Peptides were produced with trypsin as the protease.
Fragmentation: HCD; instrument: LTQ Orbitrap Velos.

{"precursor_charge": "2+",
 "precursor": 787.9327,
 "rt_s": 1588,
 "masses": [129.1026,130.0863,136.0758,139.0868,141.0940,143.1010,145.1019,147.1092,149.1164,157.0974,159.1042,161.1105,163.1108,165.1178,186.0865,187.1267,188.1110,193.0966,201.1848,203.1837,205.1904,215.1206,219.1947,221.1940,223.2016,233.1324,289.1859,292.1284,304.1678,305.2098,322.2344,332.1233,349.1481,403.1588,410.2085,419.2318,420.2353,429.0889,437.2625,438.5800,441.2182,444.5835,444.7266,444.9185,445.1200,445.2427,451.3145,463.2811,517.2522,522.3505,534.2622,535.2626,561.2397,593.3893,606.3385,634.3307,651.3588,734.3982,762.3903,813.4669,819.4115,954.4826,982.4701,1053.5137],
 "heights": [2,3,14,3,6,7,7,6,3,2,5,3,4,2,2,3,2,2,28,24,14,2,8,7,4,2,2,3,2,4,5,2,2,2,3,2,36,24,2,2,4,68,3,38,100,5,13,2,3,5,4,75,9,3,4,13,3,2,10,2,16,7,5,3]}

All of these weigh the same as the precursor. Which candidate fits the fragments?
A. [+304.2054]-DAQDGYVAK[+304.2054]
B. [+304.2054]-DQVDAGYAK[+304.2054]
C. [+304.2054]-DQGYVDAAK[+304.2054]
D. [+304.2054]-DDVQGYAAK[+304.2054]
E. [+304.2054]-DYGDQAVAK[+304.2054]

D, sequence [+304.2054]-DDVQGYAAK[+304.2054]. b and y ions matched: 5 for A, 6 for B, 6 for C, 11 for D and 5 for E.

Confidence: firm, 99%
Interpreted peaks:
imm(Y)	136.0758
internal GYA	292.1284
tag ion	305.2098
internal QGY	349.1481
b1	420.2353
y1	451.3145
b2-H2O	517.2522
y2	522.3505
b2	535.2626
y3	593.3893
a3	606.3385
b3	634.3307
a4	734.3982
b4	762.3903
y5	813.4669
b5	819.4115
a6	954.4826
b6	982.4701
b7	1053.5137